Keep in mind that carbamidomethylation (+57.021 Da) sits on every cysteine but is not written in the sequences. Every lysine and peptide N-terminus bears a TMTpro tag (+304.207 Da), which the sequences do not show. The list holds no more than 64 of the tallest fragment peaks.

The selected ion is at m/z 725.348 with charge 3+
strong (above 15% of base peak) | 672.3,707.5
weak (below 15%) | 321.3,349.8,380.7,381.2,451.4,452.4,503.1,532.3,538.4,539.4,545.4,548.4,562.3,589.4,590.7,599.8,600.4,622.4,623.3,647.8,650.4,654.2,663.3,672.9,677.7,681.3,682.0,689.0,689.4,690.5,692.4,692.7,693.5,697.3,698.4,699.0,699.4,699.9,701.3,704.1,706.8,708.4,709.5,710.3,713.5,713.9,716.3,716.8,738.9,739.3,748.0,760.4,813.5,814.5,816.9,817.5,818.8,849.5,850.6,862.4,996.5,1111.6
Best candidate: GAETWFDSYDCSK
Match probability: 99%
Other contenders: none close
Theoretical neutral mass: 2173.0283 Da
Share of listed intensity explained: 27%
Cleavages seen: 9 of 12
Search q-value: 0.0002
From protein: Bis(monoacylglycero)phosphate synthase CLN5 (CLN5, O75503)
Protein positions: 221-233
Species: Homo sapiens
Residues whose order the peaks leave open: G1-E3, T4-W5
Fragment matches: 451.4 -> y1; 452.4 -> y1 13C; 532.3 -> y6^2; 538.4 -> y2; 539.4 -> y2 13C; 562.3 -> b3; 599.8 -> b8^2; 672.3 -> b9-18^2; 698.4 -> y3; 738.9 -> b10^2; 813.5 -> y4; 814.5 -> y4 13C; 849.5 -> b5; 850.6 -> b5 13C; 996.5 -> b6; 1111.6 -> b7

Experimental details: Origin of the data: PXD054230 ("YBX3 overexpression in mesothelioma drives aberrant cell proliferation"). Sample organism: Homo sapiens. Sample details: material: cultured cells; extract: OOPS interface (RNA-bound proteins); mixed conditions: mesothelioma patient-derived cell lines 7T, 8T, 13T and healthy primary control cells. The digest was prepared with trypsin. Which instrument and fragmentation? Orbitrap Fusion Lumos and CID. Fragments were measured at unit resolution, so match them within 0.5 m/z.